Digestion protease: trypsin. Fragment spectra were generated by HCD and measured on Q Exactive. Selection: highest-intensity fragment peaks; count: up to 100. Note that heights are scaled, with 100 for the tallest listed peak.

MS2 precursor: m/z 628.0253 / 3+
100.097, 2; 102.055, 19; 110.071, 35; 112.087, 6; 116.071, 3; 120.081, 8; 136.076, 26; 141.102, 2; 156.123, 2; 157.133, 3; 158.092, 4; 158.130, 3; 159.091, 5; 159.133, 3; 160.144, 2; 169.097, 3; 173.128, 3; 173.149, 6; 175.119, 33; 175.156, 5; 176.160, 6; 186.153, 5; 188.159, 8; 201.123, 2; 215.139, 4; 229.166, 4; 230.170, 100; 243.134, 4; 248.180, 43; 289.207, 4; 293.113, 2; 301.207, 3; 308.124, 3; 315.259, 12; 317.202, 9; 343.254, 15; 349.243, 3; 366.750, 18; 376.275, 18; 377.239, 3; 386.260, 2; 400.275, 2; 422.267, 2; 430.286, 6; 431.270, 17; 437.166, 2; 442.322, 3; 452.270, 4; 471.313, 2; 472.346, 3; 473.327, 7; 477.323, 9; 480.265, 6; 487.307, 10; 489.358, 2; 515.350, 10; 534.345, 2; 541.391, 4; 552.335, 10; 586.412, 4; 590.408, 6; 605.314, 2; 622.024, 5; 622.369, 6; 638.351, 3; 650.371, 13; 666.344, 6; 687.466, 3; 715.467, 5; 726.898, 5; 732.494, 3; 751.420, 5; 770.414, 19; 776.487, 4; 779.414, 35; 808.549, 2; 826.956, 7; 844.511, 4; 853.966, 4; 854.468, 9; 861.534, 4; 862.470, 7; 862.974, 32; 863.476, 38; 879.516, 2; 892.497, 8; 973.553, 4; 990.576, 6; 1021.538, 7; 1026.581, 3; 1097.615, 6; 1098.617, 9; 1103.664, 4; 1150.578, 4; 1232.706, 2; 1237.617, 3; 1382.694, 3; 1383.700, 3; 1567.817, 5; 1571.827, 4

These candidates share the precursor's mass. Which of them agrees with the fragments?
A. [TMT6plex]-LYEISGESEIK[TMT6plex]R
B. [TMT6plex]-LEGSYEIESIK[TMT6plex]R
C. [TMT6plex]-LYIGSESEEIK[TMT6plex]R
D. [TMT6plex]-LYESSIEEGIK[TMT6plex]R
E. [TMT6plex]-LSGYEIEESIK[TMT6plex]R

Answer: E, [TMT6plex]-LSGYEIEESIK[TMT6plex]R. Count the b and y ions that match: 10 for A, 14 for B, 8 for C, 5 for D and 20 for E.

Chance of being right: 0.99
Fragment ions:
* 102.06 = imm(E)
* 112.09 = imm(R-NH3)
* 136.08 = imm(Y)
* 158.09 = y1-NH3
* 175.12 = y1
* 230.17 = whole tag
* 308.12 = internal SGY
* 315.26 = a1
* 343.25 = b1
* 366.75 = y4^2
* 422.27 = y5-H2O^2
* 430.29 = b2
* 431.27 = y5^2
* 437.17 = internal SGYE
* 487.31 = b3
* 515.35 = y2-NH3
* 552.34 = y7^2
* 622.02 = precursor-H2O^3
* 650.37 = b4
* 715.47 = y4-NH3
* 726.90 = y10^2
* 732.49 = y4
* 751.42 = a5
* 770.41 = y11^2
* 779.41 = b5
* 844.51 = y5-NH3
* 861.53 = y5
* 892.50 = b6
* 973.55 = y6-NH3
* 990.58 = y6
* 1021.54 = b7
* 1103.66 = y7
* 1150.58 = b8
* 1232.71 = y8
* 1237.62 = b9